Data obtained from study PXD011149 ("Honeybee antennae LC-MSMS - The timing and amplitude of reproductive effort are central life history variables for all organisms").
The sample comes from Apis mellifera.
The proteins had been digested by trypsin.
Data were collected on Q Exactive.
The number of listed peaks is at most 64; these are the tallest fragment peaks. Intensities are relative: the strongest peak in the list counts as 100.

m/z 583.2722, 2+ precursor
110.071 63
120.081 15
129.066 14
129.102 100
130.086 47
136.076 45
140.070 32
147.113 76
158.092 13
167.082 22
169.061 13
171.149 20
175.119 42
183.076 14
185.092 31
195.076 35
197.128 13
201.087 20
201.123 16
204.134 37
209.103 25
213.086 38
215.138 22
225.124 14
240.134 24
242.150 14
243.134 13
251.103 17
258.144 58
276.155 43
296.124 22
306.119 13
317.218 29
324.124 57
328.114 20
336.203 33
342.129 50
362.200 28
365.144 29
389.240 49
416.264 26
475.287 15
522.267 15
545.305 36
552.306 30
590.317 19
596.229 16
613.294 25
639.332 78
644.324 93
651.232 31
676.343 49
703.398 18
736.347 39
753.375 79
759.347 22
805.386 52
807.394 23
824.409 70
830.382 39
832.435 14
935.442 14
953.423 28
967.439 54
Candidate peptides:
1. [-17.0265]-QTEANSYLEK: secure, 99%
Modified residues: cyclisation to pyroglutamate on the N-terminus | Elemental formula: C50H76N12O20 | Mass error: -0.0 ppm | Share of listed intensity explained: 49% | Bonds covered: 8 of 9 | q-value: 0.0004 | Protein match: Proteasome subunit alpha type (LOC100578243, A0A7M7L1X5) | Order not shown by the fragments: Q1-T2
Peaks accounted for: y1-H2O = 129.102 | y1-NH3 = 130.086 | immonium Y = 136.076 | y1 = 147.113 | internal EA-H2O = 183.076 | a2 = 185.092 | b2-H2O = 195.076 | internal EA = 201.087 | b2 = 213.086 | internal LE-CO = 215.138 | internal LE-H2O = 225.124 | internal LE = 243.134 | internal SY = 251.103 | y2-H2O = 258.144 | y2 = 276.155 | b3 = 342.129 | internal NSY = 365.144 | y3 = 389.240 | y4 = 552.306 | b6-H2O = 596.229 | y5 = 639.332 | y6-NH3 = 736.347 | y6 = 753.375 | y7-NH3 = 807.394 | y7 = 824.409 | y8-H2O = 935.442